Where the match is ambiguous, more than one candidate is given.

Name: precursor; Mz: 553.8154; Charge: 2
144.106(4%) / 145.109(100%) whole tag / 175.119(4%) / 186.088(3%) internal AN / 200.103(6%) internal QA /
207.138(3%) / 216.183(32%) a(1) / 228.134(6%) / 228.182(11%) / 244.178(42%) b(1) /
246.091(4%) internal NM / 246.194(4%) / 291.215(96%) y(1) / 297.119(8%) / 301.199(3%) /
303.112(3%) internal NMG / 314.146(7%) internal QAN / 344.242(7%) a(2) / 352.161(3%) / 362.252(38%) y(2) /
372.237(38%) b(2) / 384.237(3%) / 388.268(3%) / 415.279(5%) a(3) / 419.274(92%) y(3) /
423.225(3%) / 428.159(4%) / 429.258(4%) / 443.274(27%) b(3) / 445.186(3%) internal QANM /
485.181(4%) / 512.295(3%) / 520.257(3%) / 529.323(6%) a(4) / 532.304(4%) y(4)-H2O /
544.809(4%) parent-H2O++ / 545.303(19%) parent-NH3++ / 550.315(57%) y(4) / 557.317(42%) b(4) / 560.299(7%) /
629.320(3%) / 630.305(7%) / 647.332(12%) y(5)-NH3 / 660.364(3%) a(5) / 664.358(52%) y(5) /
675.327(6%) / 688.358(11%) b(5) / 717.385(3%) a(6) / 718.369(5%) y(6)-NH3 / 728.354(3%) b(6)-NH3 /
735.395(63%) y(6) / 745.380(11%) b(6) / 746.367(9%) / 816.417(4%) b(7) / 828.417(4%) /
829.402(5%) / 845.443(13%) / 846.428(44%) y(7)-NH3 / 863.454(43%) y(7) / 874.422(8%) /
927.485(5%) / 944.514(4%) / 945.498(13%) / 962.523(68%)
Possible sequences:
  [iTRAQ4plex]-VQANMGAK[iTRAQ4plex], firm
Mods: an iTRAQ 4-plex tag on the N-terminus and an iTRAQ 4-plex tag on K8
Explained intensity: 80%
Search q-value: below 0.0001
From protein: Methylmalonate-semialdehyde/malonate-semialdehyde dehydrogenase [acylating], mitochondrial (Aldh6a1, Q9EQ20)
Residues: 280-287
Species: Mus musculus
Precursor neutral mass: 1105.616 Da
Residues whose order the peaks leave open: none

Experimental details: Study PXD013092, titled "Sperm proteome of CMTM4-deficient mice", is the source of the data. Origin (species): Mus musculus. Sample conditions: material: sperm; itraq mix: Cmtm4 knockout and wild type. Protein digestion was performed with trypsin. Spectra were acquired on Q Exactive.